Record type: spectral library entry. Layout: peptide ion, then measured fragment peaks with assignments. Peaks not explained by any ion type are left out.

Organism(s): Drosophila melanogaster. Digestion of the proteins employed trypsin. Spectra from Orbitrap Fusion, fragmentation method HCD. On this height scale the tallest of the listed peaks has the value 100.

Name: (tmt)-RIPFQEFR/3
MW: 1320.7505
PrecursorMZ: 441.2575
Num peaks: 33
112.087 10 imm(R-NH3)
120.081 75 imm(F)
158.092 29 y1-NH3
175.119 42 y1
193.639 48 b1²⁺
217.133 11 internal PF-CO
230.170 18 whole tag
245.128 7 internal PF
250.181 5 b2²⁺
276.134 4 internal FQ
277.118 6 internal EF
298.708 5 b3²⁺
305.161 16 y2-NH3
322.187 59 y2
372.242 10 b4²⁺
373.187 9 internal PFQ
386.271 8 b1
405.177 4 internal FQE
412.208 4 y6²⁺
433.219 6 y3-H2O
435.582 5 parent-NH3³⁺
436.271 27 b5²⁺
451.229 21 y3
482.329 100 b2-NH3
500.793 23 b6²⁺
561.279 6 y4-H2O
562.262 25 y4-NH3
579.289 40 y4
726.357 31 y5
726.451 10 b4-NH3
806.383 6 y6-NH3
823.408 34 y6
936.494 9 y7
Confidence: very strong

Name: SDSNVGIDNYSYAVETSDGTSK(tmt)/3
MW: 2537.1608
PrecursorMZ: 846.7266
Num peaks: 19
136.076 71 imm(Y)
203.066 28 b2
230.170 100 whole tag
272.086 9 b3-H2O
322.140 8 internal SYA
376.275 61 y1
386.131 12 b4-H2O
404.140 11 b4
463.308 58 y2
503.210 16 b5
564.355 17 y3
621.376 68 y4
655.306 9 b7-H2O
718.393 12 y5-H2O
736.403 32 y5
823.438 25 y6
924.481 14 y7
925.490 16 y7 13C
1053.528 20 y8
Confidence: very strong

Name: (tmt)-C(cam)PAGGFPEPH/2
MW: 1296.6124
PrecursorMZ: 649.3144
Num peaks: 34
110.071 29 imm(H)
120.081 26 imm(F)
138.066 2 y1-H2O
141.102 1 internal PA-CO
156.076 100 y1
169.097 2 internal PA
199.107 6 internal PE-CO
226.118 2 internal PAG
227.102 13 internal PE
230.170 20 whole tag
235.118 78 y2-H2O
253.129 84 y2
283.140 5 internal PAGG
324.155 2 internal PEP
362.205 22 a1
364.161 5 y3-H2O
390.200 49 b1
430.208 7 internal PAGGF
479.224 5 y4
487.253 3 b2
527.261 3 internal PAGGFP
530.296 6 a3
558.290 11 b3
587.318 2 a4
615.311 13 b4
644.338 7 a5
672.333 66 b5
791.406 51 a6
819.401 62 b6
888.459 1 a7
908.427 2 y9
916.453 3 b7
1017.501 21 a8
1045.496 18 b8
Confidence: very strong